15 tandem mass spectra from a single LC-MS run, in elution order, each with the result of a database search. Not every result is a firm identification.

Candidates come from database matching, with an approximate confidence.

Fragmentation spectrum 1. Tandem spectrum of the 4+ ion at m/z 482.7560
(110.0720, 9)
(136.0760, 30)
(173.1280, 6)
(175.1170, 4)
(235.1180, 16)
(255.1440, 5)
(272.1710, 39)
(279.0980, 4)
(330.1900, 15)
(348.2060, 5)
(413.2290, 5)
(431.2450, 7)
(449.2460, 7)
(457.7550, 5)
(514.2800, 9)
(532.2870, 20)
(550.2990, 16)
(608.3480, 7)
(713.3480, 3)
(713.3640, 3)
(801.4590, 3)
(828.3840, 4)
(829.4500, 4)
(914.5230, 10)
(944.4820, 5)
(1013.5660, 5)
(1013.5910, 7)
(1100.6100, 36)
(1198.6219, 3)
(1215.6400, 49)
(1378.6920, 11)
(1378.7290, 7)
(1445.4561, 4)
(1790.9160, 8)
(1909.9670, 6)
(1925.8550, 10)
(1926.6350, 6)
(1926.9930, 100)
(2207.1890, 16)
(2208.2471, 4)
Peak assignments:
175.1170,y1
272.1710,y2
914.5230,y7
457.7550,y7^2+
1013.5910,y8
1100.6100,y9
1215.6400,y10
1378.6920,y11
1790.9160,y15
235.1180,b2
348.2060,b3
449.2460,b4
550.2990,b5
713.3640,b6
828.3840,b7
255.1440,y2-17
1198.6219,y10-17
330.1900,b3-18
431.2450,b4-18
532.2870,b5-18
279.0980,internal YD
110.0720,imm H
136.0760,imm Y
Top candidate: HPITTYDSVTRQKEPR
Probability correct: 99%
Next best: n/a
Chemical formula: C83H134N26O27
Explained intensity: 61%
Backbone bonds with an ion: 11 of 15
Measured neutral mass: 1926.995 Da
Residues whose order the peaks leave open: T10-E14

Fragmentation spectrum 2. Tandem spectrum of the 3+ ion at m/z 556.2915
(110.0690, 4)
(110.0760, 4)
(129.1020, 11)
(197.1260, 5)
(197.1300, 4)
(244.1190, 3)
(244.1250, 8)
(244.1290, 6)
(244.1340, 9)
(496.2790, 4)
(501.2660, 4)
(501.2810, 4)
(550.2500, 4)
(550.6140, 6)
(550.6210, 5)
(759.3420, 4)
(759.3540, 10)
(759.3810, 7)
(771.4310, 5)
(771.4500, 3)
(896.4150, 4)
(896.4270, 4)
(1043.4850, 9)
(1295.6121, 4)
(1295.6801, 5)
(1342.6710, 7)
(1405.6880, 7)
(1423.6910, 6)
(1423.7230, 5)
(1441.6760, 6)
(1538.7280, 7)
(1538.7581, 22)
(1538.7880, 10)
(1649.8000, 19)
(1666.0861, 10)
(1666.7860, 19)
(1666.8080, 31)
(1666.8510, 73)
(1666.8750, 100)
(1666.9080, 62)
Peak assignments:
244.1290,y2
759.3540,y7
896.4270,y8
1043.4850,y9
1441.6760,y13
1538.7581,y14
771.4310,b7
1423.7230,b13
1423.6910,y13-18
1405.6880,b13-18
550.6140,parent-17^3+
1666.8510,parent
110.0690,imm H
Top candidate: KPVVAEFHGTKDNPQ
Probability correct: 90%
Next best: n/a
Chemical formula: C74H115N21O23
Explained intensity: 31%
Backbone bonds with an ion: 6 of 14
Measured neutral mass: 1665.853 Da
Residues whose order the peaks leave open: V3-E6, G9-N13, P14-Q15

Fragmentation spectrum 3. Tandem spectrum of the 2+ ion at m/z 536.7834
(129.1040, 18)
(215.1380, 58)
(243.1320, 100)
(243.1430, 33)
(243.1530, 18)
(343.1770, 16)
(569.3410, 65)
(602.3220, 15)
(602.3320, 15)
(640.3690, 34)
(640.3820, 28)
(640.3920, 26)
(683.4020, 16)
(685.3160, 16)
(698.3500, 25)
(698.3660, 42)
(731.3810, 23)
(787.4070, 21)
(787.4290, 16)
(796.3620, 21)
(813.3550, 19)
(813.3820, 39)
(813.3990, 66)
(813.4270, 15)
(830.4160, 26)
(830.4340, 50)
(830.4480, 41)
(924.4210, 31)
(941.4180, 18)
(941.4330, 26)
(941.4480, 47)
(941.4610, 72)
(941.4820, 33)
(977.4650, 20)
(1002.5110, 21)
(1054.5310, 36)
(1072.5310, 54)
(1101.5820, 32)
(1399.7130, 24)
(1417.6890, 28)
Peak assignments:
602.3220,y5
830.4340,y7
243.1320,b2
941.4610,b8
813.3990,y7-17
215.1380,a2
Top candidate: IEVENKNNL
Probability correct: 80%
Next best: n/a
Measured neutral mass: 1071.552 Da

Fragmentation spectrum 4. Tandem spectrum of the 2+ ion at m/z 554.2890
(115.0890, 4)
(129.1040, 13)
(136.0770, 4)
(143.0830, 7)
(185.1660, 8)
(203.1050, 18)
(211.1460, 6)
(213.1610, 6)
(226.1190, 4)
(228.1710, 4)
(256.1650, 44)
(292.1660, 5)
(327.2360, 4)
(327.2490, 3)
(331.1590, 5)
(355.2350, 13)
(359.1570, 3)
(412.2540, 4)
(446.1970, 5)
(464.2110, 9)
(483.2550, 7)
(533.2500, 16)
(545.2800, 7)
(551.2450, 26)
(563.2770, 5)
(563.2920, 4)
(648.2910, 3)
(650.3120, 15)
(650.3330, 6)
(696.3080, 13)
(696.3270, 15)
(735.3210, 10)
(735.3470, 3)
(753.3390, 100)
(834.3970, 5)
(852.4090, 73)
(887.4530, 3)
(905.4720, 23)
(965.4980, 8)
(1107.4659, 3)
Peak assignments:
203.1050,y2
533.2500,y5
696.3270,y6
753.3390,y7
852.4090,y8
965.4980,y9
483.2550,y9^2+
143.0830,b2
256.1650,b3
355.2350,b4
412.2540,b5
905.4720,b9
735.3210,y7-18
834.3970,y8-18
887.4530,b9-18
228.1710,a3
545.2800,parent-18^2+
185.1660,internal IV-28
213.1610,internal IV
292.1660,internal YK
331.1590,internal KDS
464.2110,internal GYKD
136.0770,imm Y
Top candidate: AAIVGYKDSPS
Probability correct: 98%
Next best: n/a
Chemical formula: C49H78N12O17
Explained intensity: 77%
Backbone bonds with an ion: 6 of 10
Measured neutral mass: 1106.563 Da
Residues whose order the peaks leave open: K7-S9, P10-S11

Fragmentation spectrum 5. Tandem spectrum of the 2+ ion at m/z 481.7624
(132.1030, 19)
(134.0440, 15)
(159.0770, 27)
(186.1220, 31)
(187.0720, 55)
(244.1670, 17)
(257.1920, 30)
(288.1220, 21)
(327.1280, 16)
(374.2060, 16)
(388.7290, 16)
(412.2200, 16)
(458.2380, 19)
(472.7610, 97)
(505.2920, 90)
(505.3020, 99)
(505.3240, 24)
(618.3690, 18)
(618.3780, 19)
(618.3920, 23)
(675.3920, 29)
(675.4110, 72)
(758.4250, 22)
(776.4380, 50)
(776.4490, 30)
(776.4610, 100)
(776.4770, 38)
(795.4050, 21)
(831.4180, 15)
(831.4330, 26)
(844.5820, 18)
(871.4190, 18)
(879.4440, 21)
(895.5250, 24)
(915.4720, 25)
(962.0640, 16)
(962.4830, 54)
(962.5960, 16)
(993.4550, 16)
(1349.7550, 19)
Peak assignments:
132.1030,y1
505.3020,y5
618.3780,y6
675.4110,y7
776.4490,y8
388.7290,y8^2+
187.0720,b2
288.1220,b3
831.4180,b9
327.1280,b4-18
159.0770,a2
472.7610,parent-18^2+
374.2060,internal GKST
Top candidate: GETGLGKSTL
Probability correct: 45%
Next best: GETGIGKSTL [45%]
Measured neutral mass: 961.510 Da

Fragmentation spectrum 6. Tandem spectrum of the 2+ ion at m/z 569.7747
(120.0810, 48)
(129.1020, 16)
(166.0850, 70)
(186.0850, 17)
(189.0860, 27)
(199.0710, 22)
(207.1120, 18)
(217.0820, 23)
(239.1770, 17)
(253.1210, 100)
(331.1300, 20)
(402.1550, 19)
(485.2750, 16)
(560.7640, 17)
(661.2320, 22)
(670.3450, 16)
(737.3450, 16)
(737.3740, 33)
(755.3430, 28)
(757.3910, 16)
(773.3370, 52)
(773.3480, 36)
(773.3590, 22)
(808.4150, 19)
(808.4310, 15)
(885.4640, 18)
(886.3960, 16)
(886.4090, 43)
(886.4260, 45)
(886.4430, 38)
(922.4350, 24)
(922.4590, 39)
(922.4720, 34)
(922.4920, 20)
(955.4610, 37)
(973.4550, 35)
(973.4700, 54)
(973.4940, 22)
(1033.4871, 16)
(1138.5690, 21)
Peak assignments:
166.0850,y1
253.1210,y2
737.3740,y6
808.4150,y7
922.4590,y8
217.0820,b2
331.1300,b3
402.1550,b4
773.3370,b7
886.4260,b8
973.4550,b9
199.0710,b2-18
755.3430,b7-18
955.4610,b9-18
189.0860,a2
560.7640,parent-18^2+
186.0850,internal NA
120.0810,imm F
Top candidate: DTNADKQLSF
Probability correct: 95%
Next best: n/a
Chemical formula: C48H75N13O19
Explained intensity: 56%
Backbone bonds with an ion: 6 of 9
Measured neutral mass: 1137.535 Da
Residues whose order the peaks leave open: D1-T2, D5-Q7

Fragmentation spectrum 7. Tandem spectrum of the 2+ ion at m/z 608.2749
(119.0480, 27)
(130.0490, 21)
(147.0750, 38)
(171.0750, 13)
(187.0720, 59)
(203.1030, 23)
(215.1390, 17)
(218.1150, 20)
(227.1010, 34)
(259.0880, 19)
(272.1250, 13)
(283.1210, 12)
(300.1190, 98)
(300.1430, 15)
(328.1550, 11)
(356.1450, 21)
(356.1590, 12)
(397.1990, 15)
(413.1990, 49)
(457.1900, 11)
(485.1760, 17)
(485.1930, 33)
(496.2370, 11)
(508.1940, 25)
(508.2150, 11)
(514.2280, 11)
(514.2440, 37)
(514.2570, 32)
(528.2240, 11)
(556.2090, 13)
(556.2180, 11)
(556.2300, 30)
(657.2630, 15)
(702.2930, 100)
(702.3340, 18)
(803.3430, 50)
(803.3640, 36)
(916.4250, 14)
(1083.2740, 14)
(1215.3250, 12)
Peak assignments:
147.0750,y1
218.1150,y2
702.2930,y6
803.3430,y7
916.4250,y8
171.0750,b2
300.1190,b3
413.1990,b4
514.2570,b5
130.0490,y1-17
496.2370,b5-18
272.1250,a3
187.0720,internal GE
215.1390,internal LT
227.1010,internal PE
356.1450,internal PEE
457.1900,internal TPEE
Top candidate: [Acetyl]-AGELTPEEEAQ
Probability correct: 98%
Next best: n/a
Chemical formula: C50H78N12O23
Explained intensity: 58%
Backbone bonds with an ion: 6 of 10
Measured neutral mass: 1214.535 Da
Residues whose order the peaks leave open: A1-G2, P6-E9

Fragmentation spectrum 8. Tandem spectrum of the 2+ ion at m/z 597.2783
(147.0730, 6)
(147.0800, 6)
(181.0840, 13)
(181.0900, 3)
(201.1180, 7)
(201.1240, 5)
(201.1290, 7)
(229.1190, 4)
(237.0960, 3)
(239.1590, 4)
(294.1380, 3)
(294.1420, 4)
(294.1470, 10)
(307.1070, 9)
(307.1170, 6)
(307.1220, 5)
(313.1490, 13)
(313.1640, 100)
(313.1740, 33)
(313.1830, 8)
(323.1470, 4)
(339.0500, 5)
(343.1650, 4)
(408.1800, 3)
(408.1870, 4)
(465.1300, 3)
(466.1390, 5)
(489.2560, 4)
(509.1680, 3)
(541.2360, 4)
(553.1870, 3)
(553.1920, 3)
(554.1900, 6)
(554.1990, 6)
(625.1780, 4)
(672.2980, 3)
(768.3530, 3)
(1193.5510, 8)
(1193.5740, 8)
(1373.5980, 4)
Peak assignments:
294.1470,y2
408.1870,y3
229.1190,b2
343.1650,b3
541.2360,b5-18
768.3530,b8-18
201.1240,a2
1193.5510,parent
Top candidate: DINTDGAVNFQ
Probability correct: 70%
Next best: n/a
Measured neutral mass: 1192.542 Da

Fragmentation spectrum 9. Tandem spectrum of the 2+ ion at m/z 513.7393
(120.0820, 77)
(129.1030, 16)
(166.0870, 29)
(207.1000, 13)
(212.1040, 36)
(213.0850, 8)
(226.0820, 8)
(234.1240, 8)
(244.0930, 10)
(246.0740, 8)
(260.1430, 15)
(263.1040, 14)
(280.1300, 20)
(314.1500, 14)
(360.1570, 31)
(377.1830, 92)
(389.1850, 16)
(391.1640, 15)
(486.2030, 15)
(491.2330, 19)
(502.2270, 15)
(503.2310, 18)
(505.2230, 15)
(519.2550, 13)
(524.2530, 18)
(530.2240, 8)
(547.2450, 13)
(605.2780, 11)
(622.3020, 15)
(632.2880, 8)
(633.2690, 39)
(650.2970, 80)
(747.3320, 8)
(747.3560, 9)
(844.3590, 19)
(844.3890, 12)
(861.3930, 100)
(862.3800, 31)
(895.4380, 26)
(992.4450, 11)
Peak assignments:
166.0870,y1
280.1300,y2
377.1830,y3
524.2530,y4
895.4380,y7
260.1430,b2
389.1850,b3
503.2310,b4
650.2970,b5
747.3560,b6
861.3930,b7
263.1040,y2-17
360.1570,y3-17
486.2030,b4-17
632.2880,b5-18
633.2690,b5-17
844.3590,b7-17
622.3020,a5
505.2230,parent-17^2+
212.1040,internal PN
226.0820,internal EN-18
244.0930,internal EN
391.1640,internal ENF
519.2550,internal KENF
120.0820,imm F
Top candidate: MKENFPNF
Probability correct: 99%
Next best: n/a
Chemical formula: C47H67N11O13S
Explained intensity: 79%
Backbone bonds with an ion: 7 of 7
Measured neutral mass: 1025.464 Da
Residues whose order the peaks leave open: none

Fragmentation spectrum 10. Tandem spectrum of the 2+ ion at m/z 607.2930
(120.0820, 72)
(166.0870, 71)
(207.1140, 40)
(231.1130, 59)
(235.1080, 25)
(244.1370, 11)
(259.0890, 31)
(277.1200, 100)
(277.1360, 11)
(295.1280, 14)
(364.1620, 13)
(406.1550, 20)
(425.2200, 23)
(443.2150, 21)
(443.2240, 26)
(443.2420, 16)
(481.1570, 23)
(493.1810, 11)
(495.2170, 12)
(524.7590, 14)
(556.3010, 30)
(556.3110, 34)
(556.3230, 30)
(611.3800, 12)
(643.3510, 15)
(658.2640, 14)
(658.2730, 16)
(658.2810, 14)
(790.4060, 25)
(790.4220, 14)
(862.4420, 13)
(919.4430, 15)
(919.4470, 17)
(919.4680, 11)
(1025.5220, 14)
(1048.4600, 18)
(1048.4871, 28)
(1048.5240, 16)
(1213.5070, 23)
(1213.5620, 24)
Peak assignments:
166.0870,y1
295.1280,y2
658.2730,y5
443.2240,b4
556.3110,b5
643.3510,b6
790.4060,b7
919.4470,b8
1048.4871,b9
524.7590,b9^2+
277.1200,y2-18
406.1550,y3-18
425.2200,b4-18
207.1140,internal SF-28
235.1080,internal SF
120.0820,imm F
Top candidate: ADKQLSFEEF
Probability correct: 95%
Next best: n/a
Chemical formula: C55H80N12O19
Explained intensity: 54%
Backbone bonds with an ion: 6 of 9
Measured neutral mass: 1212.571 Da
Residues whose order the peaks leave open: A1-Q4

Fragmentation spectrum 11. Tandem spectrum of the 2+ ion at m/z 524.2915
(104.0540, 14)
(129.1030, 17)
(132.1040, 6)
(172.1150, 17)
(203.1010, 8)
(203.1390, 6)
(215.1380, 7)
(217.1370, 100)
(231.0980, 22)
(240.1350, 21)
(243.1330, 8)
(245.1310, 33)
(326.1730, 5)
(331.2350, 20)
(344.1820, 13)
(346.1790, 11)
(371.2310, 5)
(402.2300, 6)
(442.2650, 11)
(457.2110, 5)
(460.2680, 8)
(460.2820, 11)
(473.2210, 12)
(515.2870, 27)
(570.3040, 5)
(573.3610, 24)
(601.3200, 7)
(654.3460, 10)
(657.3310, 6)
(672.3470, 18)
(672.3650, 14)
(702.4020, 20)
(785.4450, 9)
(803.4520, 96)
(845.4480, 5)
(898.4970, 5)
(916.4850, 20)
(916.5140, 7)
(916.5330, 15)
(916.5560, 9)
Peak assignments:
132.1040,y1
203.1390,y2
331.2350,y3
460.2820,y4
573.3610,y5
702.4020,y6
803.4520,y7
402.2300,y7^2+
916.5330,y8
245.1310,b2
346.1790,b3
845.4480,b7
916.4850,b8
442.2650,y4-18
785.4450,y7-18
457.2110,b4-18
570.3040,b5-18
217.1370,a2
515.2870,parent-18^2+
203.1010,internal TE-28
215.1380,internal LT
231.0980,internal TE
243.1330,internal EL
326.1730,internal LTE-18
344.1820,internal LTE
371.2310,internal LEK
104.0540,imm M
Top candidate: MLTELEKAL
Probability correct: 99%
Next best: n/a
Chemical formula: C46H82N10O15S
Explained intensity: 77%
Backbone bonds with an ion: 8 of 8
Measured neutral mass: 1046.568 Da
Residues whose order the peaks leave open: none

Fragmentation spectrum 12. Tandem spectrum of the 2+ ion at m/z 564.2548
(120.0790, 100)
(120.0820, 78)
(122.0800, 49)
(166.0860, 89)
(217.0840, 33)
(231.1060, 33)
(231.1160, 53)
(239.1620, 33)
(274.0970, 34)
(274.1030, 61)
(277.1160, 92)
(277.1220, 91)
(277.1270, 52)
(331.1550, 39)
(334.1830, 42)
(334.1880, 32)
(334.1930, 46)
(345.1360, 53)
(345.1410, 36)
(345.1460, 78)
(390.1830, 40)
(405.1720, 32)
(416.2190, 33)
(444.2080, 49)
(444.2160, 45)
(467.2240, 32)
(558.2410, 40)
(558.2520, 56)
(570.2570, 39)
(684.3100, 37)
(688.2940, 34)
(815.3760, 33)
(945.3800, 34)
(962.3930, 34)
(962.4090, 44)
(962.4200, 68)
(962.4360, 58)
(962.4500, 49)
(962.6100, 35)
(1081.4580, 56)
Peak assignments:
166.0860,y1
570.2570,y4
217.0840,b2
274.1030,b3
345.1410,b4
444.2080,b5
558.2520,b6
962.4200,b9
277.1160,y2-18
405.1720,y3-18
688.2940,b7-17
815.3760,b8-18
120.0820,imm F
Top candidate: TDGAVNFQEF
Probability correct: 95%
Next best: n/a
Chemical formula: C50H70N12O18
Explained intensity: 36%
Backbone bonds with an ion: 6 of 9
Measured neutral mass: 1126.495 Da
Residues whose order the peaks leave open: T1-D2, F7-E9

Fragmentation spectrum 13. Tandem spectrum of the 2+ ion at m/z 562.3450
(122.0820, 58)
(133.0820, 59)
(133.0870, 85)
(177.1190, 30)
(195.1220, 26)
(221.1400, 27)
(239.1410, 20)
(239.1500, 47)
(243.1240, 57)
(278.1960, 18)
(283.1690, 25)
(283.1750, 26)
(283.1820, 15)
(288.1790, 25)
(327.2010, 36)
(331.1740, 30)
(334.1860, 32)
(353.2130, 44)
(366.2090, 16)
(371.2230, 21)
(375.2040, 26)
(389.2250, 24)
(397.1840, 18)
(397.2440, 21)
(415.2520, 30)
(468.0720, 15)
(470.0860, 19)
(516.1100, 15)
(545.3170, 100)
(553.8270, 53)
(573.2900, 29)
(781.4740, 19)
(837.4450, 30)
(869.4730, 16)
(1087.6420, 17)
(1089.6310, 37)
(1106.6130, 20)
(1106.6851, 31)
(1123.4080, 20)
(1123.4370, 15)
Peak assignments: no ion series assigned
Top candidate: not identified
Measured neutral mass: 1122.675 Da

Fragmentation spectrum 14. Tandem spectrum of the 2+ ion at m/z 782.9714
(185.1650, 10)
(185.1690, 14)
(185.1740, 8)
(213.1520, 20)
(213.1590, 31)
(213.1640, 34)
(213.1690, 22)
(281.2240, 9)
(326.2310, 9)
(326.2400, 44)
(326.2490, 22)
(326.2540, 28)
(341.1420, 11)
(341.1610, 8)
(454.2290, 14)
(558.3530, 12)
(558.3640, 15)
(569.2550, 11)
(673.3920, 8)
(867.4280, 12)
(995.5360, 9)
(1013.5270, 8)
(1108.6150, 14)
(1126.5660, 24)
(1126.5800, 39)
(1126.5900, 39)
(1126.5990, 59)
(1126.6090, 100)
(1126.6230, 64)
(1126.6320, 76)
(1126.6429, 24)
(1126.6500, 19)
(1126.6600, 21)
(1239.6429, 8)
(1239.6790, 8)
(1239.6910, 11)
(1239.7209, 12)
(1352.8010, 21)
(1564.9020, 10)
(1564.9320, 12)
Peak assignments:
558.3640,y5
673.3920,y6
1126.6090,y10
1239.6910,y11
1352.8010,y12
213.1590,b2
326.2400,b3
1108.6150,y10-18
185.1650,a2
1564.9320,parent
454.2290,internal LPNE
569.2550,internal PNEID
Top candidate: IVLLPNEIDGLQKL
Probability correct: 90%
Next best: n/a
Chemical formula: C72H125N17O21
Explained intensity: 32%
Backbone bonds with an ion: 5 of 13
Measured neutral mass: 1563.928 Da
Residues whose order the peaks leave open: I1-V2, P5-I8, G10-L14

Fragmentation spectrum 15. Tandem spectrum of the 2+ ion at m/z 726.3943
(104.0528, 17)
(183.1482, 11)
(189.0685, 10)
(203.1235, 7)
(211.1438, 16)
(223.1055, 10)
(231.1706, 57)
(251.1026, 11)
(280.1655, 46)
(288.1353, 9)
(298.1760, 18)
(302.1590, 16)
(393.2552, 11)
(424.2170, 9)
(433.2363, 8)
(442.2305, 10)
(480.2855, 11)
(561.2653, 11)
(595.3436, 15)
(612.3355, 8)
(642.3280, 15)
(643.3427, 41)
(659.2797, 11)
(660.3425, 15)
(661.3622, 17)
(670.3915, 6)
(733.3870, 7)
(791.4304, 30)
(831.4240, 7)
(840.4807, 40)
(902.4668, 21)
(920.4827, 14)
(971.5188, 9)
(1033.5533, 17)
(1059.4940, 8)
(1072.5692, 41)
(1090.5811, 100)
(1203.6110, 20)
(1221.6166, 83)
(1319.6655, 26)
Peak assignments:
231.1706,y2
791.4304,y8
251.1026,b2
661.3622,b6
920.4827,b9
1033.5533,b10
1090.5811,b11
1221.6166,b12
643.3427,b6-18
831.4240,b8-18
902.4668,b9-18
1072.5692,b11-18
1203.6110,b12-18
223.1055,a2
183.1482,internal PI-28
189.0685,internal GM
211.1438,internal PI
280.1655,internal SPI-18
288.1353,internal GMV
298.1760,internal SPI
104.0528,imm M
Top candidate: YSPISITSALGMVL
Probability correct: 90%
Next best: n/a
Chemical formula: C66H110N14O20S
Explained intensity: 71%
Backbone bonds with an ion: 6 of 13
Measured neutral mass: 1450.774 Da
Residues whose order the peaks leave open: Y1-S2, P3-I6, T7-A9, V13-L14

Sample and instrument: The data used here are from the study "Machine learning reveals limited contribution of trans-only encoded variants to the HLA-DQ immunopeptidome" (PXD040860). Taxonomy: Homo sapiens. Recorded for this sample: run type: fraction series; strain: IHW09084; material: HLA-homozygous B lymphoblastoid cells; medium: RPMI with 15% fetal bovine serum and sodium pyruvate; extract: HLA-DQ-bound peptides (SPVL3 antibody affinity eluate); fraction: RP-HPLC fraction 16. Prep note: protease digestion skipped. Acquisition instrument: TripleTOF 5600.